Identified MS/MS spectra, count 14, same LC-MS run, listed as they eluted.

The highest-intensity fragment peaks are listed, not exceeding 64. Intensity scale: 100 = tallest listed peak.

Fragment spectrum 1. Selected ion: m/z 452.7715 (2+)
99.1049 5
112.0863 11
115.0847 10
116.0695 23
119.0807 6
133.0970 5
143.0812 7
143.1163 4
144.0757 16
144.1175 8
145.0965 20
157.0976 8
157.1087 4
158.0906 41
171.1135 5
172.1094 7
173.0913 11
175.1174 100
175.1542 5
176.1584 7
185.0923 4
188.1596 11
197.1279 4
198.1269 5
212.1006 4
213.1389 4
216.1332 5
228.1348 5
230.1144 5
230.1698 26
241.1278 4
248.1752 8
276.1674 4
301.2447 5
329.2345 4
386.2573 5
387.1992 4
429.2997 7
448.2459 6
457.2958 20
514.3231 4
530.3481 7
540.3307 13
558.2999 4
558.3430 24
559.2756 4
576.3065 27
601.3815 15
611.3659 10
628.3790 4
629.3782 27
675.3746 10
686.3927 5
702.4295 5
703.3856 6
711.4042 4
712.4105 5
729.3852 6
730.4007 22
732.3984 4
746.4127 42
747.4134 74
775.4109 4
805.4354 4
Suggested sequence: [TMT6plex]-VGATATR, probability 0.99
Explained peaks:
- 175.12: y1
- 276.17: y2
- 448.25: y4
- 576.31: y6
- 329.23: b1
- 386.26: b2
- 457.30: b3
- 558.34: b4
- 629.38: b5
- 157.11: y1-18
- 158.09: y1-17
- 558.30: y6-18
- 559.28: y6-17
- 540.33: b4-18
- 611.37: b5-18
- 712.41: b6-18
- 301.24: a1
- 429.30: a3
- 530.35: a4
- 601.38: a5
- 212.10: int GAT-18
- 230.11: int GAT
- 112.09: immonium R-17
- 230.17: whole tag

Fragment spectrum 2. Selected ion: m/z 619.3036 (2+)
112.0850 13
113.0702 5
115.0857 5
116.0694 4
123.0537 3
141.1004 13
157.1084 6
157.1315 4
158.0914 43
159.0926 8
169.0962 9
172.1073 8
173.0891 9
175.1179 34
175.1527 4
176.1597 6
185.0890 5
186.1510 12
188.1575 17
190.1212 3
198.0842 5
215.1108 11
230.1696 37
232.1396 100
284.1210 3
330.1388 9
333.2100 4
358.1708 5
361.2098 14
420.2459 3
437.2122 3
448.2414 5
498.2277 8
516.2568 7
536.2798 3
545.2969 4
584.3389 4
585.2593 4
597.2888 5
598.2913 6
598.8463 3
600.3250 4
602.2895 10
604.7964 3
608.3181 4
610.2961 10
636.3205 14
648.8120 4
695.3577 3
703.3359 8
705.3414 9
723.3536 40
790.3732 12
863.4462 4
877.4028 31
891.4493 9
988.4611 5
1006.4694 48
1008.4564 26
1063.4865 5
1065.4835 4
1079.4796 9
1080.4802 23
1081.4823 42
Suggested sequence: [TMT6plex]-MSSTSPADGR, probability 0.99
Explained peaks:
- 175.12: y1
- 232.14: y2
- 602.29: y6
- 703.34: y7
- 790.37: y8
- 877.40: y9
- 361.21: b1
- 448.24: b2
- 636.32: b4
- 723.35: b5
- 891.45: b7
- 1006.47: b8
- 1063.49: b9
- 157.11: y1-18
- 158.09: y1-17
- 215.11: y2-17
- 330.14: y3-17
- 498.23: y5-17
- 585.26: y6-17
- 705.34: b5-18
- 988.46: b8-18
- 420.25: a2
- 695.36: a5
- 863.45: a7
- 610.30: precursor-18^2
- 141.10: int PA-28
- 169.10: int PA
- 284.12: int PAD
- 112.09: immonium R-17
- 230.17: whole tag
- 159.09: y1-17 iso1

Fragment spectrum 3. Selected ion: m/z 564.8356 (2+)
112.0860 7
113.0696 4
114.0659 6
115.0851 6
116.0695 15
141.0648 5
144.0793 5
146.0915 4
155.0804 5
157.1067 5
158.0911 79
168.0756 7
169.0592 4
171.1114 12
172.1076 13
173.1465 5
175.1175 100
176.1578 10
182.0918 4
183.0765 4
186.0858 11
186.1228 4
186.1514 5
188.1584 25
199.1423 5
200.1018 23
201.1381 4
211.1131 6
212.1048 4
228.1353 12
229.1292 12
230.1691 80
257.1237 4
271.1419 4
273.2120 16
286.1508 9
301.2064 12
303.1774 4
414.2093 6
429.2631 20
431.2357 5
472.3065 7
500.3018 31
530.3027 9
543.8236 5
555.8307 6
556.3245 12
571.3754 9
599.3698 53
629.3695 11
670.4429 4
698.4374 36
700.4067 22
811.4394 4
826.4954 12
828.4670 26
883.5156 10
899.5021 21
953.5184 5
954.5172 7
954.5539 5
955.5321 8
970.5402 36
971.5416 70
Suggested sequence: [TMT6plex]-AQAVVQGAR, probability 0.99
Explained peaks:
- 175.12: y1
- 303.18: y3
- 431.24: y4
- 530.30: y5
- 629.37: y6
- 700.41: y7
- 828.47: y8
- 301.21: b1
- 429.26: b2
- 500.30: b3
- 599.37: b4
- 698.44: b5
- 826.50: b6
- 883.52: b7
- 954.55: b8
- 157.11: y1-18
- 158.09: y1-17
- 229.13: y2-17
- 286.15: y3-17
- 414.21: y4-17
- 811.44: y8-17
- 273.21: a1
- 472.31: a3
- 571.38: a4
- 670.44: a5
- 555.83: precursor-18^2
- 556.32: precursor-17^2
- 171.11: int AV
- 172.11: int QA-28
- 186.09: int QG
- 199.14: int VV
- 200.10: int QA
- 228.14: int VQ
- 257.12: int QGA
- 112.09: immonium R-17
- 230.17: whole tag

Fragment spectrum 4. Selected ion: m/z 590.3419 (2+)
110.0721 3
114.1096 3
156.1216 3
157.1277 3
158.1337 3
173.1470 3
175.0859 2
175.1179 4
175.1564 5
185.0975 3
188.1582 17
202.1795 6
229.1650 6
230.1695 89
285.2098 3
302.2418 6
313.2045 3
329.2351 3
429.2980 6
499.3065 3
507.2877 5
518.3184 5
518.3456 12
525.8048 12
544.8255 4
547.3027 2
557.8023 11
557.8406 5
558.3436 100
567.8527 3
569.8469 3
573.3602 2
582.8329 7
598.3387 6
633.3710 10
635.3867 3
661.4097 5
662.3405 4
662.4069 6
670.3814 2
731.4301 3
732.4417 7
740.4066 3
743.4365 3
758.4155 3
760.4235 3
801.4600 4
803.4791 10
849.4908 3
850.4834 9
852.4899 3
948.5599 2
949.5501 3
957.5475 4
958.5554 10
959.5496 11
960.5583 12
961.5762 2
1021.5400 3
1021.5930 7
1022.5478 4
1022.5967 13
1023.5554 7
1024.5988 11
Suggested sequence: [TMT6plex]-M[Oxidation]AVDAAK[TMT6plex], probability 0.90
Explained peaks:
- 518.35: y3
- 633.37: y4
- 732.44: y5
- 803.48: y6
- 547.30: b3
- 662.34: b4
- 429.30: y2-18
- 598.34: b4-64
- 740.41: b6-64
- 558.34: precursor-64^2
- 230.17: whole tag

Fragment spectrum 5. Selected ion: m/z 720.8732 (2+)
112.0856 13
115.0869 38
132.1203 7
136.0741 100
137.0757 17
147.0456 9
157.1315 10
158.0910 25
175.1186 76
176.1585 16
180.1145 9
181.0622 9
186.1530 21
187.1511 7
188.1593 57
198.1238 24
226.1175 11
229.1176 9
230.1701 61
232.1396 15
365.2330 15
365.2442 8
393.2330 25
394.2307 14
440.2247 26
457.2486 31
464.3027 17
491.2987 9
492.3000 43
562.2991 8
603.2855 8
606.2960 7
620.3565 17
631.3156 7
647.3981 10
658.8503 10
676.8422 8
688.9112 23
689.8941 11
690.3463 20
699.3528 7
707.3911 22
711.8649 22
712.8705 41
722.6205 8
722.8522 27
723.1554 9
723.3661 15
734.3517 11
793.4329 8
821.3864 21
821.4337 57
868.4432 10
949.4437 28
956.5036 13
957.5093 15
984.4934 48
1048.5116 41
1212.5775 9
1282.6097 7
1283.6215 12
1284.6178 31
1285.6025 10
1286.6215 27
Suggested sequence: [TMT6plex]-YVQSNYPQGR, probability 0.99
Explained peaks:
- 175.12: y1
- 232.14: y2
- 457.25: y4
- 734.35: y6
- 821.39: y7
- 949.44: y8
- 1048.51: y9
- 393.23: b1
- 492.30: b2
- 620.36: b3
- 707.39: b4
- 821.43: b5
- 984.49: b6
- 158.09: y1-17
- 440.22: y4-17
- 603.29: y5-17
- 464.30: a2
- 793.43: a5
- 956.50: a6
- 711.86: precursor-18^2
- 198.12: int PQ-28
- 226.12: int PQ
- 112.09: immonium R-17
- 136.07: immonium Y
- 230.17: whole tag
- 137.08: immonium Y iso1
- 957.51: a6 iso1

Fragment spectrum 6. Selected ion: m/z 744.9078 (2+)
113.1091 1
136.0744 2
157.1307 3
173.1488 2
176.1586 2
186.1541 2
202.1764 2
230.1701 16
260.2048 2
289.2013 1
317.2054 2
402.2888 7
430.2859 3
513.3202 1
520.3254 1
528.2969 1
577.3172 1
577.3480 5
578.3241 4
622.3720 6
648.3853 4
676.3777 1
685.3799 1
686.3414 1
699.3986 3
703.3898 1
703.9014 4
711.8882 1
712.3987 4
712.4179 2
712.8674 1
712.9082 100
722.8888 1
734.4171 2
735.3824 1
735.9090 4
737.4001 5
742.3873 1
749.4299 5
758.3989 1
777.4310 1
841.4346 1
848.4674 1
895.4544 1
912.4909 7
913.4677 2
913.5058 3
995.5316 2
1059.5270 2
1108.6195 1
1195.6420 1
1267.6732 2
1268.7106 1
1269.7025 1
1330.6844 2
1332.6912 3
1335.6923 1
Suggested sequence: [TMT6plex]-SIM[Oxidation]YTAGSGK[TMT6plex], probability 0.99
Explained peaks:
- 520.33: y3
- 577.35: y4
- 648.39: y5
- 749.43: y6
- 912.49: y7
- 1059.53: y8
- 317.21: b1
- 430.29: b2
- 577.32: b3
- 841.43: b5
- 995.53: y8-64
- 1108.62: y9-64
- 513.32: b3-64
- 777.43: b5-64
- 848.47: b6-64
- 289.20: a1
- 402.29: a2
- 712.91: precursor-64^2
- 735.91: precursor-18^2
- 136.07: immonium Y
- 230.17: whole tag

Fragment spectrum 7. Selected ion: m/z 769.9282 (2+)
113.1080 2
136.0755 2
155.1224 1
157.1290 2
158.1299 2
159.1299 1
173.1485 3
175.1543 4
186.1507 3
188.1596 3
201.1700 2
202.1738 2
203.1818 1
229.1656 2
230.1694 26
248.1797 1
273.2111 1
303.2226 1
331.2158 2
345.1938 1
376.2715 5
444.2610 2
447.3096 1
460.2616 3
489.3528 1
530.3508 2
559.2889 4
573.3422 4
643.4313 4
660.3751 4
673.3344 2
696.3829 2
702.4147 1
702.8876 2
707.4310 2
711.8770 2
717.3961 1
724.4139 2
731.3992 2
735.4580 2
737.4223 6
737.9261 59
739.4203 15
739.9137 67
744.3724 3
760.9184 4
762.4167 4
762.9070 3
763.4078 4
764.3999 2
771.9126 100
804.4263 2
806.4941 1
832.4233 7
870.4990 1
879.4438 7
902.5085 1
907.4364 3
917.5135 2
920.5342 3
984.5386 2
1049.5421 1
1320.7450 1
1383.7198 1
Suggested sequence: [TMT6plex]-TELSGDLM[Oxidation]AK[TMT6plex], probability 0.90
Explained peaks:
- 376.27: y1
- 447.31: y2
- 707.43: y4
- 331.22: b1
- 460.26: b2
- 573.34: b3
- 660.38: b4
- 717.40: b5
- 832.42: b6
- 530.35: y3-64
- 643.43: y4-64
- 902.51: y7-64
- 303.22: a1
- 804.43: a6
- 737.93: precursor-64^2
- 760.92: precursor-18^2
- 230.17: whole tag

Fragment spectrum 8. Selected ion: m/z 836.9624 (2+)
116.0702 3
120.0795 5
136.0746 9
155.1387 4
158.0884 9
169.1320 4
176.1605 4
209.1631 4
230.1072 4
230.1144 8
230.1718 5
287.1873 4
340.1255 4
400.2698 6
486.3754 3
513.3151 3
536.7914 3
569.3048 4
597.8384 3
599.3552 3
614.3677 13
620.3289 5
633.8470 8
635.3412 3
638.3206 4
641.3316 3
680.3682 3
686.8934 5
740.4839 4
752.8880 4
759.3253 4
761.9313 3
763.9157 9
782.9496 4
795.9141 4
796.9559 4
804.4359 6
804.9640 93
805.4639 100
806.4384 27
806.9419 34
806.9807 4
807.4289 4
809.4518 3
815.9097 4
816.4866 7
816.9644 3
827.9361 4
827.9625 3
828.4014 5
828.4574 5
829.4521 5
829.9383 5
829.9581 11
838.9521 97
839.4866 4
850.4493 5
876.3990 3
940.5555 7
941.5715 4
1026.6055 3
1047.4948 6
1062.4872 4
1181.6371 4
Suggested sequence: [TMT6plex]-VALLNAEM[Oxidation]PVNTR, probability 0.90
Explained peaks:
- 1047.49: y9
- 400.27: b2
- 740.48: b5
- 940.56: b7
- 569.30: y5-17
- 804.96: precursor-64^2
- 827.96: precursor-18^2
- 828.46: precursor-17^2
- 230.17: whole tag
- 805.46: precursor-64^2 iso1

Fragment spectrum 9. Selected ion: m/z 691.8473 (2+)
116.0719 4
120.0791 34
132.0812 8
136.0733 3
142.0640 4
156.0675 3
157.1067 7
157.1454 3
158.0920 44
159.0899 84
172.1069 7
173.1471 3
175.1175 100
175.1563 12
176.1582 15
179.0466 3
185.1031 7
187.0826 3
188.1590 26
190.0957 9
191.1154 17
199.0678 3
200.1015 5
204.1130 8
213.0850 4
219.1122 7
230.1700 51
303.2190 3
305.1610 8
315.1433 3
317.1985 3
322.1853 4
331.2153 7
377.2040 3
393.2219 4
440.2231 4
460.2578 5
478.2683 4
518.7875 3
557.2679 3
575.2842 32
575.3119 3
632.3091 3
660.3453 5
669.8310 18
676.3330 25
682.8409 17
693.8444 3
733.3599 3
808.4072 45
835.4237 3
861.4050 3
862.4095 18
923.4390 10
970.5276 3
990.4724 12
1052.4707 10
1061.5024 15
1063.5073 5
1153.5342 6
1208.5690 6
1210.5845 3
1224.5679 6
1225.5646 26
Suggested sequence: [TMT6plex]-TEDTWQAFR, probability 0.99
Explained peaks:
- 175.12: y1
- 322.19: y2
- 393.22: y3
- 808.41: y6
- 923.44: y7
- 1052.47: y8
- 331.22: b1
- 460.26: b2
- 575.28: b3
- 676.33: b4
- 862.41: b5
- 990.47: b6
- 1061.50: b7
- 1208.57: b8
- 157.11: y1-18
- 158.09: y1-17
- 305.16: y2-17
- 557.27: b3-18
- 303.22: a1
- 682.84: precursor-18^2
- 172.11: int QA-28
- 191.12: int AF-28
- 200.10: int QA
- 219.11: int AF
- 315.14: int WQ
- 120.08: immonium F
- 159.09: immonium W
- 230.17: whole tag

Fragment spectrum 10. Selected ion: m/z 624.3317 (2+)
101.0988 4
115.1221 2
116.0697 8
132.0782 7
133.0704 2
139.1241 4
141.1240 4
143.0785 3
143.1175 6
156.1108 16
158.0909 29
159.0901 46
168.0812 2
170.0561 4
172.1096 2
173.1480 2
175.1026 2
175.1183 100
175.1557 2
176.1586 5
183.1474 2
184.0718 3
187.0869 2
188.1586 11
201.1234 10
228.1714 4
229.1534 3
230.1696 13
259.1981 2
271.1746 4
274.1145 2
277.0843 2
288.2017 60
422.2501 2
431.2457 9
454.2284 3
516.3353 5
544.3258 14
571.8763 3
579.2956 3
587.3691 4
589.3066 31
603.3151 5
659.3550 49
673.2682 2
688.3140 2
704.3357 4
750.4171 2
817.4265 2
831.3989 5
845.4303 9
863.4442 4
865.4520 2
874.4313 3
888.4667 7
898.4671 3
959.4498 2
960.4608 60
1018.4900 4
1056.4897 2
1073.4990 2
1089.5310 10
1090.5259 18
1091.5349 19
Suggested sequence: [TMT6plex]-GSGIDWDLR, probability 0.99
Explained peaks:
- 175.12: y1
- 288.20: y2
- 589.31: y4
- 704.34: y5
- 817.43: y6
- 874.43: y7
- 431.25: b3
- 544.33: b4
- 659.36: b5
- 845.43: b6
- 960.46: b7
- 158.09: y1-17
- 271.17: y2-17
- 259.20: a1
- 516.34: a4
- 159.09: immonium W
- 230.17: whole tag

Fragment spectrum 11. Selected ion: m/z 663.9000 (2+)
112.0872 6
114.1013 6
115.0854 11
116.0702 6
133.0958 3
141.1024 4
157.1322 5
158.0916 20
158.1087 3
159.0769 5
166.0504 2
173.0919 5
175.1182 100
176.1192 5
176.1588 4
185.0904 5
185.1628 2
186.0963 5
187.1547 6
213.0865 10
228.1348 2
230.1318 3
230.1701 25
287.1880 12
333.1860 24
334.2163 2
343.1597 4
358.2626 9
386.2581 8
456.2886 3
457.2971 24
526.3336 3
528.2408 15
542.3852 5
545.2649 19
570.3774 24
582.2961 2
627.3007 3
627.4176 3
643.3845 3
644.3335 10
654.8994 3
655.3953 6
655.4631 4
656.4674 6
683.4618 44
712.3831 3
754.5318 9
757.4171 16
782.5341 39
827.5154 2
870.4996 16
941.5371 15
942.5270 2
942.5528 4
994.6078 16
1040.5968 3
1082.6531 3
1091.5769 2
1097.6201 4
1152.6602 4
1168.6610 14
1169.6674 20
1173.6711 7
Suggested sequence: [TMT6plex]-GVALLVPDSAR, probability 0.99
Explained peaks:
- 175.12: y1
- 333.19: y3
- 545.26: y5
- 644.33: y6
- 757.42: y7
- 870.50: y8
- 941.54: y9
- 1040.60: y10
- 287.19: b1
- 386.26: b2
- 457.30: b3
- 570.38: b4
- 683.46: b5
- 782.53: b6
- 994.61: b8
- 158.09: y1-17
- 528.24: y5-17
- 627.30: y6-17
- 358.26: a2
- 542.39: a4
- 655.46: a5
- 754.53: a6
- 159.08: int SA
- 185.09: int PD-28
- 213.09: int PD
- 112.09: immonium R-17
- 230.17: whole tag
- 176.12: y1 iso1

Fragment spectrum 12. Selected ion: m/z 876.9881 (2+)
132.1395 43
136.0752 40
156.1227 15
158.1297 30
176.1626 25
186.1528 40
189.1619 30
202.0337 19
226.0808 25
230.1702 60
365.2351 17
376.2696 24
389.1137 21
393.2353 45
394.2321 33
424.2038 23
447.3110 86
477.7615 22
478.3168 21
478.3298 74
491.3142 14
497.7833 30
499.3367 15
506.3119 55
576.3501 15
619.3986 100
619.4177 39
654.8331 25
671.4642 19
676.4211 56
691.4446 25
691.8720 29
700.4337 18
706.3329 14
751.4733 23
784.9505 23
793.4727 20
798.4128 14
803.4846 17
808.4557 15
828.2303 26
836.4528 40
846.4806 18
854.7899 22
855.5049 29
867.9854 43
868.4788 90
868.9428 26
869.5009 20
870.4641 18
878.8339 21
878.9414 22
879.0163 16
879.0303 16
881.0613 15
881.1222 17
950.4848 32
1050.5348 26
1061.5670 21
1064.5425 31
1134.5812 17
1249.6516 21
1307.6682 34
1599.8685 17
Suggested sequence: [TMT6plex]-YILGC[Carbamidomethyl]NNLEAK[TMT6plex], probability 0.99
Explained peaks:
- 376.27: y1
- 447.31: y2
- 576.35: y3
- 803.48: y5
- 1134.58: y8
- 393.24: b1
- 506.31: b2
- 619.40: b3
- 676.42: b4
- 836.45: b5
- 950.48: b6
- 1064.54: b7
- 365.24: a1
- 478.32: a2
- 808.46: a5
- 867.99: precursor-18^2
- 868.48: precursor-17^2
- 136.08: immonium Y
- 230.17: whole tag

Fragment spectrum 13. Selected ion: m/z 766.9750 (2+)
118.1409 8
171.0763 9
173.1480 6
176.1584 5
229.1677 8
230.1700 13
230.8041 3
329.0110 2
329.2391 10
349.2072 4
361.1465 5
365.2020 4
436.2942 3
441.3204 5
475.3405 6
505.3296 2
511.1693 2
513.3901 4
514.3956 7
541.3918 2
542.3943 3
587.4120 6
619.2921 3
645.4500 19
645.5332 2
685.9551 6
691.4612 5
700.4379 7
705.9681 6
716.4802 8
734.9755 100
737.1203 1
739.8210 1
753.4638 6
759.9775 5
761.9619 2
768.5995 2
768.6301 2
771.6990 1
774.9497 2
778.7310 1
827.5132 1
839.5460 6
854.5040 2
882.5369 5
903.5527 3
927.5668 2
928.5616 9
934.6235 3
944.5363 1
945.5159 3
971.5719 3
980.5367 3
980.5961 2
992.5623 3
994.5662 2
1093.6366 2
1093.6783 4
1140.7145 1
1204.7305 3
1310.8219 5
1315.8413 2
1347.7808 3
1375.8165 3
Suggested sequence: [TMT6plex]-VLVM[Oxidation]EAGVLK[TMT6plex], probability 0.90
Explained peaks:
- 645.45: y4
- 716.48: y5
- 992.56: y7
- 1204.73: y9
- 329.24: b1
- 541.39: b3
- 945.52: b7
- 827.51: y6-18
- 928.56: y7-64
- 1140.71: y9-64
- 980.60: b8-64
- 1093.68: b9-64
- 513.39: a3
- 734.98: precursor-64^2
- 230.17: whole tag

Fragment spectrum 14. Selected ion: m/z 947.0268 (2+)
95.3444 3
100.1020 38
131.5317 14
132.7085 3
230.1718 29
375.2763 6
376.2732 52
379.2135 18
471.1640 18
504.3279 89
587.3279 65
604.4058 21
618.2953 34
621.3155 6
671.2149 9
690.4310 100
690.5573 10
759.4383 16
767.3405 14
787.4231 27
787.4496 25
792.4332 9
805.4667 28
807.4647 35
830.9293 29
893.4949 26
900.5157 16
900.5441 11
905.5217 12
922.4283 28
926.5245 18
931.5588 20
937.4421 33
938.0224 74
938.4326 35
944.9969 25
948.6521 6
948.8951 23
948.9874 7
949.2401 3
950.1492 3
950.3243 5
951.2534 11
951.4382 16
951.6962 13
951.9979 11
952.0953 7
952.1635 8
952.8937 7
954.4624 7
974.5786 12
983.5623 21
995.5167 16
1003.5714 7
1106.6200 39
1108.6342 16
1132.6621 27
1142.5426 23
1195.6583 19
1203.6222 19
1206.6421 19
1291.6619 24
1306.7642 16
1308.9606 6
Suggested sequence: [TMT6plex]-ELDSIITSDSVGAK[TMT6plex], probability 0.99
Explained peaks:
- 376.27: y1
- 504.33: y3
- 690.43: y5
- 805.47: y6
- 1106.62: y9
- 1306.76: y11
- 587.33: b3
- 787.45: b5
- 900.52: b6
- 1203.62: b9
- 983.56: b7-18
- 759.44: a5
- 938.02: precursor-18^2

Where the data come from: The study profiles the proteins of extracellular vesicles isolated from the culture medium of the microalga Haematococcus pluvialis at three growth stages (green vegetative motile, green nonmotile, red nonmotile cyst), grown under high light and sodium acetate stress. Two biological replicates per stage were TMT-labelled, pooled, and fractionated by HPLC before LC-MS/MS. Conditions of this sample: organism: Haematococcus pluvialis; material: extracellular vesicles from culture medium; treatment: high light (350 µmol/m2/s) and sodium acetate (45 mM) stress; extract: exosome protein extraction kit, tryptic peptides; method: TMT labelling, HPLC fractionation, LC-MS/MS. Protease used: trypsin.